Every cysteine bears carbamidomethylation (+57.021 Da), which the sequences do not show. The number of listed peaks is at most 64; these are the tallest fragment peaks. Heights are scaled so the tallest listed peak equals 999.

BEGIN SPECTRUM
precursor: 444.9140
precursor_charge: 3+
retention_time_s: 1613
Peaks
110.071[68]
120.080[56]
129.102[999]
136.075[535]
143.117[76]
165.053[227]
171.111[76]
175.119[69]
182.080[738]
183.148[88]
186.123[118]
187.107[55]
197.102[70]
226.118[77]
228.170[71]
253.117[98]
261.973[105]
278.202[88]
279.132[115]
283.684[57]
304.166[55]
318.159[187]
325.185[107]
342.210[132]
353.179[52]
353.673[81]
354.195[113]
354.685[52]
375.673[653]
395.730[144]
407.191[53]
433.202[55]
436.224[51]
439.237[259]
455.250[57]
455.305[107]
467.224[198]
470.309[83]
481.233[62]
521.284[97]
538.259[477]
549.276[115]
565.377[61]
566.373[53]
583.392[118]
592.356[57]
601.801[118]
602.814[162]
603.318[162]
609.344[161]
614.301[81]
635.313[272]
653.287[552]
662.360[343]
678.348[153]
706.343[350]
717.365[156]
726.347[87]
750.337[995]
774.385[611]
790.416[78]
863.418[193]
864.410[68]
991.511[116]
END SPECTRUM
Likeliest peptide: KNVKLPDAYER (near certain, 99%)
Molecular formula: C59H97N17O18 | Theoretical neutral mass: 1331.7197 Da | Bonds covered: 9 of 10 | Protein's organism: Homo sapiens
Explained peaks: 136.08 (Imm-Y); 175.12 (y1); 226.12 (b2-NH3); 228.17 (internal VK); 283.68 (b5-NH3²⁺); 304.17 (y2); 325.19 (b3-NH3); 342.21 (b3); 375.67 (y6²⁺); 439.24 (precursor-NH3³⁺); 467.22 (y3); 470.31 (b4); 538.26 (y4); 565.38 (b5-H2O); 566.37 (b5-NH3); 583.39 (b5); 602.81 (y10²⁺); 603.32 (y10²⁺ M+1); 653.29 (y5); 750.34 (y6); 863.42 (y7); 991.51 (y8)

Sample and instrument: The sample comes from Homo sapiens. Precursors were fragmented using HCD.